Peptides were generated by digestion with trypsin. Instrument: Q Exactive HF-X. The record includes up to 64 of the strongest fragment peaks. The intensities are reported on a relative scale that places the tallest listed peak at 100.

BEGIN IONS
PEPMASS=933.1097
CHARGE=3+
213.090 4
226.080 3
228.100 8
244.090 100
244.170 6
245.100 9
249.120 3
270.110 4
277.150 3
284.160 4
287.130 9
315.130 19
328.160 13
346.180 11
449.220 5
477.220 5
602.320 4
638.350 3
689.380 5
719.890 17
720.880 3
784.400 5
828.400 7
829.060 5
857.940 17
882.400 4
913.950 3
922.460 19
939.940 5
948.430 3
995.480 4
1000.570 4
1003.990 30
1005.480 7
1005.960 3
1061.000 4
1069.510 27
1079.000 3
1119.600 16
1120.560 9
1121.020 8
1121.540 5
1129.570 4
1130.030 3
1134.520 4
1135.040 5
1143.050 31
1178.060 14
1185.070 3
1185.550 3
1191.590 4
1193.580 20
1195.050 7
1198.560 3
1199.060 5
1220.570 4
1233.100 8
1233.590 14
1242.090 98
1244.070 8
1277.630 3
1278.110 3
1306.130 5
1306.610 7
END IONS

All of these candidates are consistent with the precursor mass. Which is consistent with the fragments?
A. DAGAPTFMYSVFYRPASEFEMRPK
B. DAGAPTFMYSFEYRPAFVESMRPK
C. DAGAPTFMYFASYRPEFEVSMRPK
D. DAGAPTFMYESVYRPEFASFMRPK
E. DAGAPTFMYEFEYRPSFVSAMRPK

E; DAGAPTFMYEFEYRPSFVSAMRPK. Counting the matched b and y ions gives 12 for A, 11 for B, 11 for C, 12 for D and 17 for E.

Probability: 99%
Annotated peaks: y2 at 244.170; y6 at 689.380; y10 at 1119.600; y11^2+ at 638.350; y12^2+ at 719.890; y13^2+ at 784.400; y14^2+ at 857.940; y15^2+ at 922.460; y16^2+ at 1003.990; y17^2+ at 1069.510; y18^2+ at 1143.050; y19^2+ at 1193.580; y20^2+ at 1242.090; y21^2+ at 1277.630; y22^2+ at 1306.130; b3 at 244.090; b4 at 315.130; y15-17^2+ at 913.950; y16-17^2+ at 995.480; y17-17^2+ at 1061.000; y18-17^2+ at 1134.520; y19-17^2+ at 1185.070; y20-18^2+ at 1233.100; y20-17^2+ at 1233.590; b3-18 at 226.080; int PTFM at 477.220